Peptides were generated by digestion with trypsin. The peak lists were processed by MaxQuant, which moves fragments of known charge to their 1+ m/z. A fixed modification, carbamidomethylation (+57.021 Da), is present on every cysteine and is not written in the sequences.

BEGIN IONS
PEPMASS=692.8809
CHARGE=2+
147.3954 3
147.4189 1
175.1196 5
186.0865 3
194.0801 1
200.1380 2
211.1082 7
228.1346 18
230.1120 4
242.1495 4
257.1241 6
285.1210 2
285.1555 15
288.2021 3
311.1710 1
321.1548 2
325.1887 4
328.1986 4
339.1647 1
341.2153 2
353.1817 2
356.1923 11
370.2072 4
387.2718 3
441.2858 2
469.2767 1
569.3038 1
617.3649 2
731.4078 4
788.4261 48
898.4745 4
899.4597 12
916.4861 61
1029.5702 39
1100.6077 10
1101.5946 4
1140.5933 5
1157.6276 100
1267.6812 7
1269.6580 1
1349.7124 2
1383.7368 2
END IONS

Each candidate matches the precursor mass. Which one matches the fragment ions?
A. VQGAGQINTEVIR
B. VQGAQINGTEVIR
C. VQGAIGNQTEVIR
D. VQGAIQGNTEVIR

Candidate D, VQGAIQGNTEVIR. Series b and y, matched ions: 11 for A, 11 for B, 12 for C and 14 for D.

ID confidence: confident
Fragment annotation: 1157.63 y11, 916.49 y8, 788.43 y7, 1029.57 y9, 228.13 b2, 285.16 b3, 899.46 y8-NH3, 356.19 b4, 1100.61 y10, 1267.68 y12-H2O, 211.11 b2-NH3, 257.12 internal QGA, 1140.59 y11-NH3, 175.12 y1, 328.20 a4, 370.21 internal QGAI, 731.41 y6, 242.15 internal IQ, 898.47 y8-H2O, 288.20 y2, 186.09 internal QG, 387.27 y3, 617.36 y5, 441.29 a5, 200.14 a2, 469.28 b5, 339.16 b4-NH3